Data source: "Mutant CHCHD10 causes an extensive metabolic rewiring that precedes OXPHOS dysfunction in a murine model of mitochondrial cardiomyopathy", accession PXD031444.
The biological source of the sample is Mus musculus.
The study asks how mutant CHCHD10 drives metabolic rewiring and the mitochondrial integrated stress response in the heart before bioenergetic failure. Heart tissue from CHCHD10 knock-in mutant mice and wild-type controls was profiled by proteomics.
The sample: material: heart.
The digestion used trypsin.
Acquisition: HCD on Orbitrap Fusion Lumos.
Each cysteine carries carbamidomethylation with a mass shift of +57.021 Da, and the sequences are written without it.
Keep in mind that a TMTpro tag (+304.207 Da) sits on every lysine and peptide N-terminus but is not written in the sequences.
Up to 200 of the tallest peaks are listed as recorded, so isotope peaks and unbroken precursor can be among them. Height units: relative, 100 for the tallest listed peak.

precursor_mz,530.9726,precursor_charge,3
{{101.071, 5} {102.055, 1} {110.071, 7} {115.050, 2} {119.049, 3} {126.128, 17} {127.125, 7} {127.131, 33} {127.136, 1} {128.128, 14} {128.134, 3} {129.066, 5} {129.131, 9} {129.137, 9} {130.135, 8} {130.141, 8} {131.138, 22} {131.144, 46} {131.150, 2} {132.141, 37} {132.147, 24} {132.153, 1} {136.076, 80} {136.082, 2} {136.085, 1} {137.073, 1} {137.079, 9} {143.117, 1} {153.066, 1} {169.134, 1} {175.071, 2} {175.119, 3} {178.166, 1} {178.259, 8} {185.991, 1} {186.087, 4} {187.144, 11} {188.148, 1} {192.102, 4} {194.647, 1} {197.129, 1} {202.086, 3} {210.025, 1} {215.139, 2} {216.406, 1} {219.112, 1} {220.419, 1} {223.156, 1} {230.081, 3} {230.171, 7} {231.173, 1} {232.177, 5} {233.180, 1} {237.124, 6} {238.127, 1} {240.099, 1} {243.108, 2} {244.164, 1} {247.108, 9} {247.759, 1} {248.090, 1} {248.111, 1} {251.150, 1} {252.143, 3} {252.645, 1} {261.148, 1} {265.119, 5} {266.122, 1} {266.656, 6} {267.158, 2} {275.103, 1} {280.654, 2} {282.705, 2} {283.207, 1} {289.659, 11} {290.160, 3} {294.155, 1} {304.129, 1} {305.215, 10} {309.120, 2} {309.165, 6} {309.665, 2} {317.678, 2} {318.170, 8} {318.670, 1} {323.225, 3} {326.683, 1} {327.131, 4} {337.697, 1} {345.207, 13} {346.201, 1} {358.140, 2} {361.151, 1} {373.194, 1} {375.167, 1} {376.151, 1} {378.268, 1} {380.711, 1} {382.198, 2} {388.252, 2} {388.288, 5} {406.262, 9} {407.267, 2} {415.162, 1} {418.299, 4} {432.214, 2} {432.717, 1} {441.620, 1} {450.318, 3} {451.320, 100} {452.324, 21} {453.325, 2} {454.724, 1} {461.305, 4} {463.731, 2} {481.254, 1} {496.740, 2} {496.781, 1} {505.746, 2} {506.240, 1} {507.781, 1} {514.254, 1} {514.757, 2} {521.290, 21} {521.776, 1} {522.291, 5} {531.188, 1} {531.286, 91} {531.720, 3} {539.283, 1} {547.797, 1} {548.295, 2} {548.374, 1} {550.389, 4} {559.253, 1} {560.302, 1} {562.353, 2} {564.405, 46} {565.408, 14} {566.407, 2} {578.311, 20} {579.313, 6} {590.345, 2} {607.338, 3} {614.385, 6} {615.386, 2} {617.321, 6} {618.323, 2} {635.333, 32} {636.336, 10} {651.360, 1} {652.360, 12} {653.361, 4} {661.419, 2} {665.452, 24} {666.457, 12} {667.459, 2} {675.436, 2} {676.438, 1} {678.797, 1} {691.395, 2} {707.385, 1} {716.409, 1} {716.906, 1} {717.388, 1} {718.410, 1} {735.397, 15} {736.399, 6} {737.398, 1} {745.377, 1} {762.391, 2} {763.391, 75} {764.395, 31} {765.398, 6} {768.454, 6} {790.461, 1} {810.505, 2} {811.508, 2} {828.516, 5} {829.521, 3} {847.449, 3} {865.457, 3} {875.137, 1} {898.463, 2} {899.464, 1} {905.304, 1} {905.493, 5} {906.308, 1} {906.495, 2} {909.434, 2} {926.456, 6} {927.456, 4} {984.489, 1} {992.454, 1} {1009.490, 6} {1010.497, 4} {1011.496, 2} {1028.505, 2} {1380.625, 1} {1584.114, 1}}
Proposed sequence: TDGGQYTLK
Estimated probability: 0.99
Calculated mass: 1589.8910 Da
Mass error: +3.1 ppm
Cleavages seen: 8 of 8
From protein: Titin (Ttn, A2ASS6)
Protein positions: 26563-26571
Protein's organism: Mus musculus
Neutral mass: 1589.896 Da
Annotation: 101.071 imm Q, 115.050 internal GG, 126.128 tag reporter, 127.125 tag reporter, 127.131 tag reporter, 127.136 tag reporter, 128.128 tag reporter, 128.134 tag reporter, 129.131 tag reporter, 129.137 tag reporter, 130.135 tag reporter, 130.141 tag reporter, 131.138 tag reporter, 131.144 tag reporter, 131.150 tag reporter, 132.141 tag reporter, 132.147 tag reporter, 132.153 tag reporter, 136.076 imm Y, 186.087 internal GQ, 187.144 internal TL-CO, 188.148 internal TL-CO M+1, 197.129 internal TL-H2O, 215.139 internal TL, 237.124 internal YT-CO, 238.127 internal YT-CO M+1, 243.108 internal GGQ, 247.108 internal YT-H2O, 248.111 internal YT-H2O M+1, 265.119 internal YT, 266.122 internal YT M+1, 282.705 y2++, 283.207 y2++ M+1, 305.215 whole tag, 378.268 a1+, 406.262 b1+, 407.267 b1+ M+1, 451.320 y1+, 452.324 y1+ M+1, 453.325 y1+ M+2, 521.290 b2+, 522.291 b2+ M+1, 560.302 b3-H2O+, 564.405 y2+, 565.408 y2+ M+1, 566.407 y2+ M+2, 578.311 b3+, 579.313 b3+ M+1, 607.338 a4+, 617.321 b4-H2O+, 618.323 b4-H2O+ M+1, 635.333 b4+, 636.336 b4+ M+1, 665.452 y3+, 666.457 y3+ M+1, 667.459 y3+ M+2, 735.397 a5+, 736.399 a5+ M+1, 737.398 a5+ M+2, 745.377 b5-H2O+, 763.391 b5+, 764.395 b5+ M+1, 765.398 b5+ M+2, 810.505 y4-H2O+, 828.516 y4+, 829.521 y4+ M+1, 898.463 a6+, 899.464 a6+ M+1, 909.434 b6-NH3+, 926.456 b6+, 927.456 b6+ M+1, 1009.490 b7-H2O+, 1010.497 b7-H2O+ M+1, 1011.496 b7-H2O+ M+2